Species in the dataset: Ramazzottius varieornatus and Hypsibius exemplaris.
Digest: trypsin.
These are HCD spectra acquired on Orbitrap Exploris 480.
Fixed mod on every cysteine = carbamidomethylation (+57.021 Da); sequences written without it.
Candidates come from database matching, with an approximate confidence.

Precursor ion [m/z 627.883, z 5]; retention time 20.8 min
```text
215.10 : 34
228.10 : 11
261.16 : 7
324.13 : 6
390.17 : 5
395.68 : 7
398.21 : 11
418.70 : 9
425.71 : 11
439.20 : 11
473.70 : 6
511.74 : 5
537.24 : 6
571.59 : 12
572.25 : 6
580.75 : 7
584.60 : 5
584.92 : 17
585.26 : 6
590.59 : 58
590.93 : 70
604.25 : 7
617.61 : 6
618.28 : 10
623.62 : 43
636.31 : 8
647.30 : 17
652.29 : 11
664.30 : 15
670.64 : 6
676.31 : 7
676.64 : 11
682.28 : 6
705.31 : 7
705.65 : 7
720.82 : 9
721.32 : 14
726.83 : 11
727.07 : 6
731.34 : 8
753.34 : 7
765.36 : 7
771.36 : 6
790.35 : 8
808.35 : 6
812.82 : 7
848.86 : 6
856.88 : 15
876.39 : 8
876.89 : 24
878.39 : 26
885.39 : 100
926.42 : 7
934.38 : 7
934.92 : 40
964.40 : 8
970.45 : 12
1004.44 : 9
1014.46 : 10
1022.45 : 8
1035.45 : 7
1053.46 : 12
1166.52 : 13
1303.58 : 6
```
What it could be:
* DVAN(deam)HSGPVGSSSAVGGNTHHGSADATHEHNK [80%]
Peaks accounted for:
| m/z | ion |
|---|---|
| 215.10 | b2 |
| 261.16 | y2 |
| 324.13 | internal AN(deam)H |
| 390.17 | b8++ |
| 398.21 | y3 |
| 418.70 | y7++ |
| 571.59 | y16+++ |
| 590.59 | y17+++ |
| 590.93 | y17+++ 13C |
| 623.62 | y18+++ |
| 647.30 | y19+++ |
| 652.29 | y12++ |
| 676.31 | b22+++ |
| 676.64 | b22+++ 13C |
| 682.28 | b7 |
| 705.31 | b23+++ |
| 720.82 | y13++ |
| 721.32 | y13++ 13C |
| 753.34 | y23+++ |
| 765.36 | y6 |
| 771.36 | y14++ |
| 856.88 | y16++ |
| 876.39 | y17-H2O++ |
| 876.89 | y17-NH3++ |
| 878.39 | b9 |
| 885.39 | y17++ |
| 926.42 | y18-NH3++ |
| 934.92 | y18++ |
| 970.45 | y19++ |
| 1004.44 | b11-H2O |
| 1022.45 | b11 |
| 1166.52 | y11 |
| 1303.58 | y12 |